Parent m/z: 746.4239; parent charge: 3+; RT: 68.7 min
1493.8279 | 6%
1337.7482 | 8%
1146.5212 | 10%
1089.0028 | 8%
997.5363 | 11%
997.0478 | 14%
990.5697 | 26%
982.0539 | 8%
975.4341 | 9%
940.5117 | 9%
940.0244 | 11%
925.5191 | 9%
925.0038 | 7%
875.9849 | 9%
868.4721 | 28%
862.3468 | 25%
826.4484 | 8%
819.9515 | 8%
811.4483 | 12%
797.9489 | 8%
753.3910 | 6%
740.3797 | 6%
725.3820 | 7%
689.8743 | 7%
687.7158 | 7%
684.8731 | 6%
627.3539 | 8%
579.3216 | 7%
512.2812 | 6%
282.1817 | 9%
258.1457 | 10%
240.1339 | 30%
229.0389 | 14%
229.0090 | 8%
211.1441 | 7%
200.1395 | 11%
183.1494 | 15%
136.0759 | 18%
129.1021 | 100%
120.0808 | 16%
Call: KEPIAASTNRGKDLIGVQNLL - very likely
Modifications: none
Monoisotopic mass: 2236.2539 Da
Precursor error: -1.8 ppm
Explained intensity: 24%
Bond coverage: 6 of 20
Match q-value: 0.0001
From protein: Spectrin alpha chain, non-erythrocytic 1 (SPTAN1, Q13813)
Organism: Homo sapiens
Observed mass: 2236.250 Da
Residues the ladder does not order: K1-E2, P3-K12, G16-Q18
Peak identities:
b2-H2O: 240.1339
y19++: 990.5697
b19++: 997.0478
b18++: 940.0244
b2: 258.1457
int PIA: 282.1817
y19-NH3++: 982.0539
b12++: 627.3539
b15++: 797.9489
b13++: 684.8731

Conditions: The biological material was derived from Homo sapiens. Recorded for this sample: material: frontal cortex; clinical group: Alzheimer's disease. The proteins were cleaved with Lys-N. Spectra from Orbitrap Eclipse, fragmentation method HCD.